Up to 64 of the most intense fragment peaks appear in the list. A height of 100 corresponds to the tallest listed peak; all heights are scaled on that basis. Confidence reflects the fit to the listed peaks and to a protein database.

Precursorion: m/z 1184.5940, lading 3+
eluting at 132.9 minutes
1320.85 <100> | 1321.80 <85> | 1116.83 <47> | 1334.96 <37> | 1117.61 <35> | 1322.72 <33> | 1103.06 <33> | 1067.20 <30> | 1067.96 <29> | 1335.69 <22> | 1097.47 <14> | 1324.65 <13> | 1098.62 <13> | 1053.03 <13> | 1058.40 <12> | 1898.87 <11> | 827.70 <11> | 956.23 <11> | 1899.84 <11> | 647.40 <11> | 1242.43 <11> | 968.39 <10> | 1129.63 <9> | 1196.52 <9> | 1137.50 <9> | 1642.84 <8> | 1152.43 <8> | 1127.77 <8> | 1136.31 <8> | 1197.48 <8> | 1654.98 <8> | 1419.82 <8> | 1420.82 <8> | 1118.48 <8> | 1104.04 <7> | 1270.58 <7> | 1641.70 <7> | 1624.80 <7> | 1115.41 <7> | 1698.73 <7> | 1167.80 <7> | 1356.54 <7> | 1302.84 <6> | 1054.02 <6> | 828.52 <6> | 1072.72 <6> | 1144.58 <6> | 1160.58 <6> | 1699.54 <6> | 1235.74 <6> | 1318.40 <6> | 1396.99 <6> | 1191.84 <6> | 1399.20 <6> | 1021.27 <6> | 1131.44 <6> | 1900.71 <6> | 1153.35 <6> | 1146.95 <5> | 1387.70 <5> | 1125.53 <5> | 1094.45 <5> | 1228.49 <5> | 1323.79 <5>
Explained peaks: 647.40 -> y4 | 1320.85 -> y10 | 1419.82 -> y11 | 827.70 -> y13 2+ | 956.23 -> y16 2+ | 968.39 -> b6 | 1097.47 -> b7 | 1196.52 -> b8 | 1324.65 -> b9 | 1641.70 -> b12 | 1698.73 -> b13 | 1898.87 -> b15 | 1067.20 -> b17 2+ | 1116.83 -> b18 2+ | 1302.84 -> y10-H2O | 1387.70 -> b23-H2O 2+ | 1058.40 -> b17-H2O 2+ or b17-NH3 2+ | 1242.43 -> b21-H2O 2+ or b21-NH3 2+ | 1197.48 -> b8 iso1 | 1321.80 -> y10 iso1 | 1420.82 -> y11 iso1 | 1642.84 -> b12 iso1 | 1699.54 -> b13 iso1 | 1899.84 -> b15 iso1
Best match: [+229.1629]-DSFEMEEVQSTEGEAPHVPATYQLGLTK[+229.1629]
Assignment confidence: 0.90
Chemical formula: C150[13C]8H245N35[15N]2O53S | Precursor error: +1.6 ppm | Share of listed intensity explained: 52% | Bond coverage: 10 of 27 | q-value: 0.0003 | Measured neutral mass: 3550.760 Da | Order not fixed by the main ion series: D1-E6, S10-E12, E14-A15, P16-H17, P19-L24, G25-K28

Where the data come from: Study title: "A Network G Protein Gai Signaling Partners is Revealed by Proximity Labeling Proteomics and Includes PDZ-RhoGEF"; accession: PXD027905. The biological source of the sample is Homo sapiens. Digest: trypsin. For these measurements the instrument was Orbitrap Fusion and fragmentation was done by CID. Fragment m/z values are accurate only to about 0.5.